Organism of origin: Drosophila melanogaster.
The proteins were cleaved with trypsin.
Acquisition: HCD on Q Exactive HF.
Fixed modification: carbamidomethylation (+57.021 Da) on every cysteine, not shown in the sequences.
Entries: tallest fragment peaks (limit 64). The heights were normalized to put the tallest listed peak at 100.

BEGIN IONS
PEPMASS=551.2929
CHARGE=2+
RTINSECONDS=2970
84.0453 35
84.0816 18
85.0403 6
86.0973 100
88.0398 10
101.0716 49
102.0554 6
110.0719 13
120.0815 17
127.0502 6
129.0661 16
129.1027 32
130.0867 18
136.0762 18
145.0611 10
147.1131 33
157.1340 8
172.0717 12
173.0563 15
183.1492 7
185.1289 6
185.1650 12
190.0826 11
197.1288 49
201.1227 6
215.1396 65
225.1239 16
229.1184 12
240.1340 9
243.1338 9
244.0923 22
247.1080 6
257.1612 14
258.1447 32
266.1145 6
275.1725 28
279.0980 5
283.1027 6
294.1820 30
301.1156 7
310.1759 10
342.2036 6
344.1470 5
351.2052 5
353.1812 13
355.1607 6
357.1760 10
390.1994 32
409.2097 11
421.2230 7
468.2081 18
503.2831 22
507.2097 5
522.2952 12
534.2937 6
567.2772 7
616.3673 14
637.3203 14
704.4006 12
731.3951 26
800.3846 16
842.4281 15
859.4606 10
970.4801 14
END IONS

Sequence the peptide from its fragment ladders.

With a charge of 2+, the precursor at m/z 551.2929 amounts to 1100.571 Da as a neutral molecule.

Here is the y series, read from the C-terminus and starting from water plus a proton (19.018):
y1 147.1131: +128.0953 = K
y2 275.1725: +128.0594 = Q
y3 390.1994: +115.0269 = D
y4 503.2831: +113.0837 = L/I
y5 616.3673: +113.0842 = L/I
y6 731.3951: +115.0278 = D
y7 859.4606: +128.0655 = Q
Subtracting the last y ion from MH+: 242.12 = a gap that may be E + L/I, or K + N, or N + Q (this step gives no order)

Combined: <gap 242.12>QDLLDQK. These steps give only the mass of each gap. Leu and Ile weigh the same, so both are written L.

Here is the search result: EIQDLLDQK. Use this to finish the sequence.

242.12 = EI (calculated 242.127)
Its calculated mass is 1100.571 Da, and the precursor gives 1100.571.

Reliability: near certain, 99%
Ions assigned: 86.10 immonium L/I; 215.14 a2+; 101.07 immonium Q; 84.05 immonium E-H2O; 147.11 y1+; 129.10 y1-H2O+; 258.14 y2-NH3+; 390.20 y3+; 275.17 y2+; 731.40 y6+; 244.09 internal-QD; 503.28 y4+; 84.08 immonium K-NH3; 130.09 y1-NH3+; 468.21 b4-H2O+; 225.12 b2-H2O+; 842.43 y7-NH3+; 616.37 y5+; 257.16 y2-H2O+; 353.18 b3-H2O+; 229.12 internal-DL; 88.04 immonium D; 859.46 y7+; 357.18 internal-IQD; 243.13 b2+; 421.22 y7-H2O++; 201.12 internal-DL-CO; 342.20 internal-DLL; 102.06 a1+
Likely interfering peptide: DGQYDLDFK (2+), giving 173.06 b2+; 294.18 y2+; 301.12 b3+; 409.21 y3+; 522.30 y4+; 637.32 y5+; 800.38 y6+